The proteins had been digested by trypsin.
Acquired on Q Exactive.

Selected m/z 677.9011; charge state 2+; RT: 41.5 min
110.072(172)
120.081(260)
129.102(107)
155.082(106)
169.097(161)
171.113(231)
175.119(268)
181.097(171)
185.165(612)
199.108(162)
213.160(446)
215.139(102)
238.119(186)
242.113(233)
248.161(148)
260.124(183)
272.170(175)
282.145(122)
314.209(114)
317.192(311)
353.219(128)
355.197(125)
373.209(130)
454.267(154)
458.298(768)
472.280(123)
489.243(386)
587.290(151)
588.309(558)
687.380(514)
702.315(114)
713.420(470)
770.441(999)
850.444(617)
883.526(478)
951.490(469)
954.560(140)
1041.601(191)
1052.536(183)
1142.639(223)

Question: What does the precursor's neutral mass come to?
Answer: Using (m/z − 1.00728) × 2, the mass is 1353.788 Da.

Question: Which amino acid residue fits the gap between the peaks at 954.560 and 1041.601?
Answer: The spacing of 87.041 matches serine (S), whose residue mass is 87.032.

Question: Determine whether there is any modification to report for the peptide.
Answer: Nope.

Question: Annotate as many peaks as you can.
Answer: y2 = 248.161 | y4 = 458.298 | y7 = 713.420 | y8 = 770.441 | y9 = 883.526 | y10 = 954.560 | y11 = 1041.601 | y12 = 1142.639 | b2 = 213.160 | b3 = 314.209 | b5 = 472.280 | y1-H2O = 129.102 | b5-H2O = 454.267 | a2 = 185.165 | int GP = 155.082 | int AP = 169.097 | int LG = 171.113 | int LT = 215.139 | int GPS = 242.113 | int TSA = 260.124 | int LGPS = 355.197 | int LTSA = 373.209

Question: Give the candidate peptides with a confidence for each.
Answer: VLTSALGPSAPLTK [99%]
Likely also present: FGPTTYVVGDAAR, charge 2, m/z 677.34; its peaks: y1 = 175.119 | y3 = 317.192 | y5 = 489.243 | y6 = 588.309 | y7 = 687.380 | y8 = 850.444 | y9 = 951.490 | y10 = 1052.536